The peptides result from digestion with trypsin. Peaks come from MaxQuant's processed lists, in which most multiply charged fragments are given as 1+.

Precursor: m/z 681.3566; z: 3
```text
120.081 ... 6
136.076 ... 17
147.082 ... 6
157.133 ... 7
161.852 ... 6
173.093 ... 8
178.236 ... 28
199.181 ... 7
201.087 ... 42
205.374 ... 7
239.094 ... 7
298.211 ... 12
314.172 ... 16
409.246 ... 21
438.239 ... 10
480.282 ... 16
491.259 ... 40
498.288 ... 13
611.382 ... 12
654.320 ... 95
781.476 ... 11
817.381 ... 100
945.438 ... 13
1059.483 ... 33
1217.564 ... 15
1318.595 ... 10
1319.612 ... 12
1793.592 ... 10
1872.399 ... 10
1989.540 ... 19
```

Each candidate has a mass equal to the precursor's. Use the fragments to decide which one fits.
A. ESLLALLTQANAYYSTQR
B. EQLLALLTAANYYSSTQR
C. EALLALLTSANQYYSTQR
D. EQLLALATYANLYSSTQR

Option C: EALLALLTSANQYYSTQR. Series b and y, matched ions: 3 for A, 2 for B, 11 for C and 1 for D.

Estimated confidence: very strong, 99%
Assignments: {"136.076": "immonium Y", "173.093": "a2", "201.087": "b2", "298.211": "ALL internal", "314.172": "b3", "409.246": "b4-H2O", "480.282": "b5-H2O", "491.259": "y4", "498.288": "b5", "611.382": "b6", "654.320": "y5", "817.381": "y6", "945.438": "y7", "1059.483": "y8", "1217.564": "y10", "1318.595": "y11"}